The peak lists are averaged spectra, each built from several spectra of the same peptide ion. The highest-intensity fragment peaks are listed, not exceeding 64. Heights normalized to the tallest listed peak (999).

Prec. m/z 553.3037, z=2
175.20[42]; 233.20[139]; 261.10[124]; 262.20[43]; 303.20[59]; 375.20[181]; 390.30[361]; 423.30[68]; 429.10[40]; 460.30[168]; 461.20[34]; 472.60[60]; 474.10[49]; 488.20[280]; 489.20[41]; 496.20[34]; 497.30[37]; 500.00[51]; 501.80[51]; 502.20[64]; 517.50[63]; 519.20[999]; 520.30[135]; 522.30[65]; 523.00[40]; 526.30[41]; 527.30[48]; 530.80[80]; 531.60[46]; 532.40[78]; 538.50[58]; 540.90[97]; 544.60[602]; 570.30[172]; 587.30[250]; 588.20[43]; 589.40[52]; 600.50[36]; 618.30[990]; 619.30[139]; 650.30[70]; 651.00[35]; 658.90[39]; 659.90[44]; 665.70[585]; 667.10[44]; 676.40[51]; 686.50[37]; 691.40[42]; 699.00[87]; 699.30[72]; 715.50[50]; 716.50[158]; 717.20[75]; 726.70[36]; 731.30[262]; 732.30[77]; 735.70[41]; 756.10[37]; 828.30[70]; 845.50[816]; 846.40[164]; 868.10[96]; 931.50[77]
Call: LFNLVESQR
Probability correct: 99%
Modified residues: none
Theoretical neutral mass: 1104.5928 Da
Cleavages seen: 7 of 8
Protein match: L-type lectin-like domain-containing protein C4F6.05c (SPBC4F6.05c, O42707)
Position in protein: 270-278
Protein's organism: Schizosaccharomyces pombe
Stretches of unproven order: L1-F2
Fragment ions: y1 (175.20) | y2 (303.20) | y3 (390.30) | y4 (519.20) | y5 (618.30) | y6 (731.30) | y7 (845.50) | b2 (261.10) | b3 (375.20) | b4 (488.20) | b5 (587.30) | b6 (716.50) | b8 (931.50) | y4-NH3 (502.20) | b5-NH3 (570.30) | b6-NH3 (699.30) | a2 (233.20) | a4 (460.30) | precursor-H2O(2+) (544.60) | b4 isotope (489.20) | y4 isotope (520.30) | b5 isotope (588.20) | y5 isotope (619.30) | y6 isotope (732.30) | y7 isotope (846.40)

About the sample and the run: The sample was sourced from Schizosaccharomyces pombe. Fragmentation method: CID. The fragment scans are low resolution (about ±0.5 m/z).